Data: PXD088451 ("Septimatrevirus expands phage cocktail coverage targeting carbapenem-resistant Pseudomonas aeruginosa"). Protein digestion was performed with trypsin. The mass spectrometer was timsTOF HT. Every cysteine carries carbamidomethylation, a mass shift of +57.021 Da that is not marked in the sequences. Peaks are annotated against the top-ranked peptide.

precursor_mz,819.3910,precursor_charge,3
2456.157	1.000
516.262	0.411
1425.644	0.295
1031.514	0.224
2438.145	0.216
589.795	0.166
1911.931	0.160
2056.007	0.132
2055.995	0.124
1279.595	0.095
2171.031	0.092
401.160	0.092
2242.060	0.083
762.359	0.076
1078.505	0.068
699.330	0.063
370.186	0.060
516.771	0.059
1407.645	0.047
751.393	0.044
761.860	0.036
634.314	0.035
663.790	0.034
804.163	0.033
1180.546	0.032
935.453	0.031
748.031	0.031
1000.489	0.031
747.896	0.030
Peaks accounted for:
y10: 1031.514
y10++: 516.262
y11++: 589.795
y17: 1911.931
y19: 2055.995
y20: 2171.031
y21: 2242.060
b13: 1425.644
b14++: 761.860
b13-H2O: 1407.645
parent: 2456.157
Possible identities:
#1 VDADGSFDRPFAFPSGSNSVEVR - 90%
Formula: C107H158N30O37; Precursor mass error: +4.4 ppm; Cleavages seen: 7 of 22; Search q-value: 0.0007; Neutral mass: 2455.151 Da; Order taken from the database: V1-D2, G5-S6, F7-A12, S15-R23